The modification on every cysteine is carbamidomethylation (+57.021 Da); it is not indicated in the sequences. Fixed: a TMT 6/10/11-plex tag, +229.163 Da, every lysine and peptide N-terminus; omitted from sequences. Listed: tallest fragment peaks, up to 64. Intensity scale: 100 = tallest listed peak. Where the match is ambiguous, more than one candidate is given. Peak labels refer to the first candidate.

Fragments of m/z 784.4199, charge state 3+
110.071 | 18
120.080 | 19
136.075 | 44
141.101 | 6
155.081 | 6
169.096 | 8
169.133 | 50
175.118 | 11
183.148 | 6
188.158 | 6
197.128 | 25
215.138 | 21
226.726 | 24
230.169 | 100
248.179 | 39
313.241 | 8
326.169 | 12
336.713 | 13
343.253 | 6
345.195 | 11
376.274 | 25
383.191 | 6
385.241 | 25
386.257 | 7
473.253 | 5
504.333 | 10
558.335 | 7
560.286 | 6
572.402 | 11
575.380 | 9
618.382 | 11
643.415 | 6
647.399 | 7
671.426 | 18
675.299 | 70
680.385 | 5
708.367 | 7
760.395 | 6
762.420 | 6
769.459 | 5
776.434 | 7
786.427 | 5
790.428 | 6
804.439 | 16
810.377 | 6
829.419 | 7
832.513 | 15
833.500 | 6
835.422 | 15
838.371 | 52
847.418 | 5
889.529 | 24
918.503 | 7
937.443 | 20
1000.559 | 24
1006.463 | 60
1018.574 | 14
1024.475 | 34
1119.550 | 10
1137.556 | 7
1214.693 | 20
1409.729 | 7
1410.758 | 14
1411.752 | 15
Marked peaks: 215.138 y2 +PV | 832.513 y5 +PYK | 889.529 y6 +G | 1018.574 y7 +E | 1214.693 y9 +PV | 345.195 b1 +D | 473.253 b2 +Q | 560.286 b3 +S | 838.371 b5 +DY | 937.443 b6 +V | 1024.475 b7 +S | 1137.556 b8 +I | 197.128 y2-H2O | 1000.559 y7-H2O | 1006.463 b7-H2O | 1119.550 b8-H2O | 810.377 a5 | 155.081 GP internal | 326.169 PVE internal | 383.191 PVEG internal | 618.382 PYK internal | 136.075 Imm-Y | 230.169 tag ion
Assignment: DQSDYVSIPVEGPYKPV
Match confidence: firm
Modified residues: only the fixed ones
Elemental formula: C102[13C]8H169N21[15N]2O33
Precursor mass error: -3.5 ppm
Backbone bonds with an ion: 11 of 16
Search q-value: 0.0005
Cleavage: one end was not made by the enzyme

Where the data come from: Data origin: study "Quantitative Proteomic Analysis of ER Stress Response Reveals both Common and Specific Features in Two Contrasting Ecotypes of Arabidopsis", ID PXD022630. Species of origin: Arabidopsis thaliana. Conditions of this sample: material: whole seedlings. Digested with trypsin. Peptides were fragmented with HCD and the spectra were recorded on Q Exactive.